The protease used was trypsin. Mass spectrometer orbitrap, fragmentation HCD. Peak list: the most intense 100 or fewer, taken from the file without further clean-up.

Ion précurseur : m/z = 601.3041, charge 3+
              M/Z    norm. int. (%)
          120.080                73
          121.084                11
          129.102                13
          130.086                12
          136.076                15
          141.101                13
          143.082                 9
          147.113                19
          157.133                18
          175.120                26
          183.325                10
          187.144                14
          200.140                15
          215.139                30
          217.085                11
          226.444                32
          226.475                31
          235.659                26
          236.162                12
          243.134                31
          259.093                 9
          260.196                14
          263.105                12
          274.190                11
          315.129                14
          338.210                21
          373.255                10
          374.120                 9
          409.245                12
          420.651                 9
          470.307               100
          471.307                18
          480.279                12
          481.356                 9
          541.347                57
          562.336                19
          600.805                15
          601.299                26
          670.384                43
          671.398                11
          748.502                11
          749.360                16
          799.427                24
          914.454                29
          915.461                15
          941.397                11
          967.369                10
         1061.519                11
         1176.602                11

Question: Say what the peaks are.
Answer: 175.120 -> y1 +R, 274.190 -> y2 +V, 373.255 -> y3 +V, 470.307 -> y4 +P, 235.659 -> y4^2, 541.347 -> y5 +A, 670.384 -> y6 +E, 799.427 -> y7 +E, 914.454 -> y8 +D, 1061.519 -> y9 +F, 243.134 -> b2 +EL, 338.210 -> b3-H2O, 409.245 -> b4-H2O, 480.279 -> b5-H2O, 215.139 -> a2, 601.299 -> precursor^3, 143.082 -> int. AA, 259.093 -> int. EE, 315.129 -> int. AQD, 374.120 -> int. DEE, 120.080 -> Imm-F, 121.084 -> Imm-F+i, 236.162 -> y4^2+i, 471.307 -> y4+i, 915.461 -> y8+i

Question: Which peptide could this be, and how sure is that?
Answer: ELLAAQDFDEEAPVVR [99%]

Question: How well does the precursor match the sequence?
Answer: A theoretical m/z of 601.3037 puts the error at +0.6 ppm.